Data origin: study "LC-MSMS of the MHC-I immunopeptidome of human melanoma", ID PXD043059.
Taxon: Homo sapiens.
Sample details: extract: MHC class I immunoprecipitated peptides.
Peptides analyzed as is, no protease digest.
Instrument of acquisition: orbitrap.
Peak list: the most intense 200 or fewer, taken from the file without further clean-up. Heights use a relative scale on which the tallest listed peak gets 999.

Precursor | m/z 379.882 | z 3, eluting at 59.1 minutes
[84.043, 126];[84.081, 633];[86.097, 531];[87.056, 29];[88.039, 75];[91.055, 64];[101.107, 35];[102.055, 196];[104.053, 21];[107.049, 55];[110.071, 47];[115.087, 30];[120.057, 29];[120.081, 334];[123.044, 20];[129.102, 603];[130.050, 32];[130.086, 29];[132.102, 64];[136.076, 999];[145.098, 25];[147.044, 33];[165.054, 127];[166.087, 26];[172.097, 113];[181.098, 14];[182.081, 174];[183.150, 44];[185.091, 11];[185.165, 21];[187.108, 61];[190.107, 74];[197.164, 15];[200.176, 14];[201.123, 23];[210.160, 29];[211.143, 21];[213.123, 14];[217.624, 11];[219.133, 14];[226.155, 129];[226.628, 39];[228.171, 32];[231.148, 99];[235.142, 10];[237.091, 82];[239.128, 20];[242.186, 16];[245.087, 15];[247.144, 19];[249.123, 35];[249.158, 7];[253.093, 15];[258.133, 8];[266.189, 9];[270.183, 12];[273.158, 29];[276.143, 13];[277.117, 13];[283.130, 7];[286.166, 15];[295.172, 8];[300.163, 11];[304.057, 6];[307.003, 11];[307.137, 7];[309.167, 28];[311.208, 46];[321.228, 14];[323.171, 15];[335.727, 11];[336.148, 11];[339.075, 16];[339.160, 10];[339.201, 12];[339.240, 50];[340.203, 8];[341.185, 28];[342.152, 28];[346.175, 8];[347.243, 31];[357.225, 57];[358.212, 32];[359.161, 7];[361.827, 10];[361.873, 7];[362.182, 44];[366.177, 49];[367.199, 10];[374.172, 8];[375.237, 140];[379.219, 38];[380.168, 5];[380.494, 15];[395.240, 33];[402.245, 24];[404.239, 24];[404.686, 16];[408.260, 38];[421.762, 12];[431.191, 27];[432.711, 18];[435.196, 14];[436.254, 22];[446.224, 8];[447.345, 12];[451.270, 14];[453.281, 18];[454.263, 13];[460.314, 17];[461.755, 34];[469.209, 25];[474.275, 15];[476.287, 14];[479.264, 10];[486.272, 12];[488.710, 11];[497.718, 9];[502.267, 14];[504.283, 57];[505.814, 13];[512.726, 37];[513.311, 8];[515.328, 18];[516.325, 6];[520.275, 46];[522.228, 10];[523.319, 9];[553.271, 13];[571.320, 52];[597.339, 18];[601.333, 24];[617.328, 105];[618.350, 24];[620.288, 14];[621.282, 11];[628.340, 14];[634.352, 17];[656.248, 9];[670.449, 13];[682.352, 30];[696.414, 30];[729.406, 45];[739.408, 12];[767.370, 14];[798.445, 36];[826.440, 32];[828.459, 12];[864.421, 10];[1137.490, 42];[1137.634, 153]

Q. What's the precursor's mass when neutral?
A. Result 1136.624 Da; calc: (m/z − 1.00728) × 3.

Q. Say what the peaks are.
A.
mz,ion
84.081,K-17 immonium
86.097,L/I immonium
87.056,N immonium
101.107,a1
102.055,E immonium
120.081,F immonium
136.076,Y immonium
182.081,y1
200.176,a2
210.160,b2-18
211.143,b2-17
228.171,b2
309.167,y5-17^2
339.240,internal PKL
347.243,a3
357.225,b3-18
358.212,b3-17
374.172,internal FEP
375.237,b3
421.762,b7^2
453.281,internal PKLN
476.287,a4
486.272,b4-18
502.267,internal FEPK
504.283,b4
520.275,y4-17
601.333,b5
617.328,y5-17
634.352,y5
1137.634,precursor

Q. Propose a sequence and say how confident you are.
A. KVFEPKLNY (98%)

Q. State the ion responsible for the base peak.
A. The annotation at m/z 136.076 is Y immonium, which stands for the immonium ion of tyrosine.

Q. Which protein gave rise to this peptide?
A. AP-2 complex subunit mu (AP2M1, Q96CW1), residues 405 to 413.